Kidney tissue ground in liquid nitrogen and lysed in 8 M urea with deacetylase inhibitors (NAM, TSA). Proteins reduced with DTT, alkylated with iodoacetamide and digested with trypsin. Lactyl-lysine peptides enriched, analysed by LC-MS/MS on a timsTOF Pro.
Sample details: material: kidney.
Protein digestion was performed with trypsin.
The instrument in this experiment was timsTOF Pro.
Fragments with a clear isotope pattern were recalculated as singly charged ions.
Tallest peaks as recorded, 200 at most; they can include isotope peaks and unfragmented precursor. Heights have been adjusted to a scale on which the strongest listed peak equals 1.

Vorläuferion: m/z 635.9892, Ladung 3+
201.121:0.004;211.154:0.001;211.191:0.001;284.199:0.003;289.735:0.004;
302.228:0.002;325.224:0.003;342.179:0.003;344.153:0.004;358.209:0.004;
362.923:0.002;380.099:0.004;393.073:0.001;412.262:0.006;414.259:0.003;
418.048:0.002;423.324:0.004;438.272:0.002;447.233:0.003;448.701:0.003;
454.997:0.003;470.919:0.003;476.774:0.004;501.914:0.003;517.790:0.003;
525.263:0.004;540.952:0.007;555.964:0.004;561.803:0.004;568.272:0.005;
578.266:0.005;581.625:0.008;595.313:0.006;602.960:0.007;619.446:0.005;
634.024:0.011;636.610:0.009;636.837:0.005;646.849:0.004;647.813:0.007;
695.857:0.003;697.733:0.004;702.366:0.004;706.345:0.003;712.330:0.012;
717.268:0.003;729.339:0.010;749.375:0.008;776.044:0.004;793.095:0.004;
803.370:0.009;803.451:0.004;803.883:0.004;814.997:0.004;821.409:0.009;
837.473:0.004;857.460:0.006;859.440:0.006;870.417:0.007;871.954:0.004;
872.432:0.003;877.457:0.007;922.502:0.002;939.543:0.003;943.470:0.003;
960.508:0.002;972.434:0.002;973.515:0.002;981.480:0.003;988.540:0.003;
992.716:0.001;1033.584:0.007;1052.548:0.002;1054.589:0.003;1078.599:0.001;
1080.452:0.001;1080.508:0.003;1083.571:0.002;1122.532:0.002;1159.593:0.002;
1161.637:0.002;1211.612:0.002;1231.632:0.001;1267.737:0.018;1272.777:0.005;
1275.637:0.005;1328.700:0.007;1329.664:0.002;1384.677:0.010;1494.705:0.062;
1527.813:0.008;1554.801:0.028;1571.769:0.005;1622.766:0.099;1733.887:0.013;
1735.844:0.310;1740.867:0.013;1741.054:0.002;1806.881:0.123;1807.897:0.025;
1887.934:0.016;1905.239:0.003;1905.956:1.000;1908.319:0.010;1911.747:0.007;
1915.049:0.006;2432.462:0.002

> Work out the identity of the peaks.
1905.956 parent, 1735.844 y13, 1806.881 y14, 1622.766 y12, 1494.705 y11, 1554.801 b13, 1807.897 y14 isotope, 1740.867 b14, 712.330 y10++, 803.370 y12-NH3++, 1328.700 b11, 647.813 y9++, 595.313 b6-NH3, 412.262 b4, 578.266 y4, 284.199 b3, 1054.589 b9, 939.543 b8

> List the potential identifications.
VALQAEK(hib)LDHHPEWF
Certainty: good, 90%
Alternatives: none close